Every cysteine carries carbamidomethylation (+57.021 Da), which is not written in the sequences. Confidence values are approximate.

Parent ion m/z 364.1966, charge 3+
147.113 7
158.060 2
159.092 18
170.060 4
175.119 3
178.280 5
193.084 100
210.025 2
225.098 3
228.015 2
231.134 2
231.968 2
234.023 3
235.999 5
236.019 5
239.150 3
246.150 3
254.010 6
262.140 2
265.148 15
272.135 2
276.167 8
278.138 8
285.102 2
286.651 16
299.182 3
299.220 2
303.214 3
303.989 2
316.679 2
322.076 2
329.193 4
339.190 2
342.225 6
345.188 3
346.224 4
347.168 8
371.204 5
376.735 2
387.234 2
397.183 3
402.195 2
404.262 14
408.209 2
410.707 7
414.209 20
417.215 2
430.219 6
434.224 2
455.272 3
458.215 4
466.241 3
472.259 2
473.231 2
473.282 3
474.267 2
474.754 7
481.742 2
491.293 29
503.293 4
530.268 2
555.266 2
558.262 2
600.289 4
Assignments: {"147.113": "y1", "159.092": "immonium W", "246.150": "y4++", "299.182": "b2", "303.214": "y2", "339.190": "y5++", "345.188": "internal STR", "387.234": "y3-NH3", "397.183": "b3-NH3", "404.262": "y3", "414.209": "b3", "458.215": "internal RDW", "466.241": "y7-NH3++", "473.282": "y4-H2O", "474.267": "y4-NH3", "474.754": "y7++", "491.293": "y4", "600.289": "b4"}
Likeliest peptide: (+43.01)-VRDWSTRK
How sure: 0.90
Modifications: carbamylation on the N-terminus
Molecular formula: C46H75N17O14
Error: +0.0 ppm
Explained intensity: 32%
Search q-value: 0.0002
Residues whose order the peaks leave open: none

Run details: Organisms in this study: Homo sapiens and Mus musculus. Proteins were cut into peptides with trypsin. How were the spectra acquired? On Orbitrap Fusion Lumos, using HCD.